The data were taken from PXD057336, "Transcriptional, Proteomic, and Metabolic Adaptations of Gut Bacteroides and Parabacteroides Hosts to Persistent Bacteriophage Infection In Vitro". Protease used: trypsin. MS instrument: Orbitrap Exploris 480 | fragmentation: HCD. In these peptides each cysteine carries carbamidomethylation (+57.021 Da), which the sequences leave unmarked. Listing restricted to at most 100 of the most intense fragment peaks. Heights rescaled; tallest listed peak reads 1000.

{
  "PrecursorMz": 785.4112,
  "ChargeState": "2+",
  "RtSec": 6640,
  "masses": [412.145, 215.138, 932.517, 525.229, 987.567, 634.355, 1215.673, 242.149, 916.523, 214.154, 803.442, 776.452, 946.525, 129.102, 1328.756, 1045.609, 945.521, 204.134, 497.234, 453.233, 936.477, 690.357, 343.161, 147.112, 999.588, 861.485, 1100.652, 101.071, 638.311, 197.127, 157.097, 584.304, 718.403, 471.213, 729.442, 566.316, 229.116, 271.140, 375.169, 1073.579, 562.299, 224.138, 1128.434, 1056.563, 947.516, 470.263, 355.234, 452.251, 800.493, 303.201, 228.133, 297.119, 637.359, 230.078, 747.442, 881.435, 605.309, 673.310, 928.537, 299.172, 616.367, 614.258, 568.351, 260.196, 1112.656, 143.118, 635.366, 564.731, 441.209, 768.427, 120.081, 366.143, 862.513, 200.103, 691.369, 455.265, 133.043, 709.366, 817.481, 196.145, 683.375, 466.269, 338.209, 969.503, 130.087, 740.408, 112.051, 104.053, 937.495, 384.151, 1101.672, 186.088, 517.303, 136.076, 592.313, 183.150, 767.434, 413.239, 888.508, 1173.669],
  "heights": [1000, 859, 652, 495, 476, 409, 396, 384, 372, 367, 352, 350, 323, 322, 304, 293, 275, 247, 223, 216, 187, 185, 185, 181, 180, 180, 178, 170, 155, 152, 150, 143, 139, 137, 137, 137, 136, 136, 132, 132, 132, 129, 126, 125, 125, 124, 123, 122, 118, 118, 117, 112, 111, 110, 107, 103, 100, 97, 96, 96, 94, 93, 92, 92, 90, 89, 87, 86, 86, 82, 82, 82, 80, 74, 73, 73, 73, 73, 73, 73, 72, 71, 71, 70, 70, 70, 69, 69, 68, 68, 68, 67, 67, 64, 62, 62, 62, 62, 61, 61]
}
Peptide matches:
* (pyro)-QANDLIANLPAYVGK: strong, 90%
Molecular formula: C71H112N18O22
Explained intensity: 33%
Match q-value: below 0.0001
Observed mass: 1568.808 Da
Ion assignments: 412.145 [b4+]; 932.517 [y9+]; 525.229 [b5+]; 634.355 [y6+]; 129.102 [y1-H2O+]; 1045.609 [y10+]; 204.134 [y2+]; 497.234 [a5+]; 936.477 [b9+]; 343.161 [int. NDL]; 147.112 [y1+]; 861.485 [y8+]; 101.071 [Q immonium]; 638.311 [b6+]; 303.201 [y3+]; 297.119 [b3+]; 637.359 [y12++]; 747.442 [y7+]; 299.172 [int. IAN]; 466.269 [y4+]; 130.087 [y1-NH3+]; 384.151 [a4+]; 136.076 [Y immonium]; 413.239 [int. DLIA]
Probably co-isolated: QLIDLALLQNGMLK (2+), giving 242.149 [b2+]; 260.196 [y2+]; 355.234 [b3+]; 470.263 [b4+]; 562.299 [y5+]; 690.357 [y6+]; 803.442 [y7+]; 916.523 [y8+]; 987.567 [y9+]; 1100.652 [y10+]; 1215.673 [y11+]; 1328.756 [y12+]